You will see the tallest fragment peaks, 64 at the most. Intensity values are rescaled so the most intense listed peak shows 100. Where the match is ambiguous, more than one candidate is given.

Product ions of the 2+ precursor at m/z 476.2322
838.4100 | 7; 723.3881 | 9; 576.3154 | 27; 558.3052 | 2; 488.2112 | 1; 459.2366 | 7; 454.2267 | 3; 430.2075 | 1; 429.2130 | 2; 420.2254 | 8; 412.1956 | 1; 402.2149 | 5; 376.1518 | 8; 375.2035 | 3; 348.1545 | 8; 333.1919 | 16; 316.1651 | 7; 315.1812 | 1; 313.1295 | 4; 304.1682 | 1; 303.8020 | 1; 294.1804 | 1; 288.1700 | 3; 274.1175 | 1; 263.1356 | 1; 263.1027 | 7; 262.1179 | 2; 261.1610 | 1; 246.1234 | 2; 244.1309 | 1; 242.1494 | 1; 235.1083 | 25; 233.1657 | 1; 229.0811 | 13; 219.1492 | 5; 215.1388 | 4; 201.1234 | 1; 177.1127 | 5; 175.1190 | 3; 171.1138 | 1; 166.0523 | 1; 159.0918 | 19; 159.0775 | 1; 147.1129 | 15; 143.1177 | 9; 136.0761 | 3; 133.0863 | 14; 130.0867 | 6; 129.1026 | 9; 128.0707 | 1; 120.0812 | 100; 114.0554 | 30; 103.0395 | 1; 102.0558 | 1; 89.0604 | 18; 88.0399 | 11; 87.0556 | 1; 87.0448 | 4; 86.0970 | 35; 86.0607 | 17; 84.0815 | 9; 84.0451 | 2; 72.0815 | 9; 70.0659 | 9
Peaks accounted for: 147.1129 (y1 +K), 333.1919 (y2 +W), 420.2254 (y3 +S), 576.3154 (y5 +VG), 723.3881 (y6 +F), 838.4100 (y7 +D), 114.0554 (b1 +(+42.01)-A), 229.0811 (b2 +D), 376.1518 (b3 +F), 129.1026 (y1-H2O), 130.0867 (y1-NH3), 315.1812 (y2-H2O), 316.1651 (y2-NH3), 402.2149 (y3-H2O), 459.2366 (y4-H2O), 558.3052 (y5-H2O), 86.0607 (a1), 348.1545 (a3), 235.1083 (DF-CO internal), 244.1309 (VGS internal), 246.1234 (SW-CO internal), 263.1027 (DF internal), 274.1175 (SW internal), 304.1682 (FVG internal), 430.2075 (VGSW internal), 72.0815 (immonium V), 84.0815 (immonium K-NH3), 88.0399 (immonium D), 120.0812 (immonium F), 159.0918 (immonium W)
Match: (+42.01)-ADFVGSWK
Posterior probability: 90%
PTMs: acetylation on the N-terminus; Mass error: +0.1 ppm; Share of listed intensity explained: 72%; Measured neutral mass: 950.450 Da

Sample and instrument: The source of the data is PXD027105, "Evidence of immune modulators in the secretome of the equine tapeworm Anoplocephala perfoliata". Conditions of this sample: organism: Anoplocephala perfoliata; material: excretory-secretory products (culture supernatant of adult worms); medium: supplemented DMEM; time: 5 h in vitro maintenance. The protein sample was treated with trypsin for digestion. Analysis was carried out on Q Exactive HF.